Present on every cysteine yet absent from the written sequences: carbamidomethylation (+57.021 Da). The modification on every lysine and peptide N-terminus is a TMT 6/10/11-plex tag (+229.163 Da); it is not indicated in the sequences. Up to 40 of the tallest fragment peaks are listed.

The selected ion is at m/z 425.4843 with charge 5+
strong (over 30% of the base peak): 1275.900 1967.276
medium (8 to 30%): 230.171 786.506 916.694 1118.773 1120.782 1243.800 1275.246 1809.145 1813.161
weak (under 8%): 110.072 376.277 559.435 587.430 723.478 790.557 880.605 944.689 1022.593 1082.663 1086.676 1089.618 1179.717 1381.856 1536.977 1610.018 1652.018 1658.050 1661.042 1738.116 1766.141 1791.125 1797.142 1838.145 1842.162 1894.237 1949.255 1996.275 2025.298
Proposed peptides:
- KKPSDFKK, high, 99%
Modified residues: only the fixed ones
Error: -0.1 ppm
Matched intensity: 21%
Bond coverage: 5 of 7
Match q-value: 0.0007
Source protein: Transcriptional regulator ATRX (ATRX, P46100)
Protein positions: 993-1000
Species: Homo sapiens
Stretches of unproven order: S4-D5, F6-K7
Peak labels: 230.171 = intact tag | 376.277 = y1 | 559.435 = a1 | 587.430 = b1 | 880.605 = y3 | 916.694 = a2 | 944.689 = b2 | 1082.663 = y5 | 1179.717 = y6 | 1243.800 = b5 | 1536.977 = y7

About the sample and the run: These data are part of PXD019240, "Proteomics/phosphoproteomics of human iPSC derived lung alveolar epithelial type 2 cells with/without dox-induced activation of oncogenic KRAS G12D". The sample derives from Homo sapiens. The sample: strain: iPSC line with NKX2-1 GFP and SFTPC tdTomato reporters; material: iPSC-derived alveolar epithelial type 2 cells; genotype: doxycycline-inducible KRAS G12D in AAVS1; extract: whole proteome; tmt mix: doxycycline vs vehicle. Digested with trypsin. MS instrument: Q Exactive HF-X. These are deconvoluted peaks, so an ion of higher charge, the precursor included, can appear at its 1+ m/z.